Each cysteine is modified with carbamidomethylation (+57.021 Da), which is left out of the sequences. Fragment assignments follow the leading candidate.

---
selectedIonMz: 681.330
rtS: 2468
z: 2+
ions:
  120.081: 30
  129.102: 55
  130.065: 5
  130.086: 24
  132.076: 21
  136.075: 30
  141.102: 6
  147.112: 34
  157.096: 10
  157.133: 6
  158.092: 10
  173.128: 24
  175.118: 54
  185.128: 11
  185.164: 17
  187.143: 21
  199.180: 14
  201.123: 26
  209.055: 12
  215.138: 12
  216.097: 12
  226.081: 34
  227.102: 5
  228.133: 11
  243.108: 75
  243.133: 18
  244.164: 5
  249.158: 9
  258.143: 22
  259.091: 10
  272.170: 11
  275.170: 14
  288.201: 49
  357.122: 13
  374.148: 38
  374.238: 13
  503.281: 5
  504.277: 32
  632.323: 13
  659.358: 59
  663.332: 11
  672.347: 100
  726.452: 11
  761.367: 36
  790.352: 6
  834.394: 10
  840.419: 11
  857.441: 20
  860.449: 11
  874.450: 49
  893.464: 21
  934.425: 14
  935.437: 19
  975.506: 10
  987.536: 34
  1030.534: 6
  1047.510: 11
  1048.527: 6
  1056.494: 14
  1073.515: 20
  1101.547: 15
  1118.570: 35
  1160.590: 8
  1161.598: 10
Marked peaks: 243.11 [b2], 129.10 [y1-H2O], 874.45 [y7], 374.15 [b3], 761.37 [y6], 1118.57 [y9], 226.08 [b2-NH3], 987.54 [y8], 147.11 [y1], 130.09 [y1-NH3], 258.14 [y2-NH3], 1101.55 [y9-NH3], 275.17 [y2], 374.24 [y3], 632.32 [y5], 357.12 [b3-NH3], 503.28 [y4]
Leading candidate: NQMLIEEEVQK as its M+1 isotope [high, 90%]
Modifications: none | Elemental formula: C57H97N15O21S | Organism: Homo sapiens | Measured neutral mass: 1360.645 Da (M+1 peak) | Residues whose order the peaks leave open: N1-Q2

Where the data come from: The sample comes from Homo sapiens. Sample details: run type: fraction series; strain: HEK293; material: cells; dose: 1 mg peptide; fraction: 02. Cleavage enzyme: trypsin. Method used for fragmentation: HCD.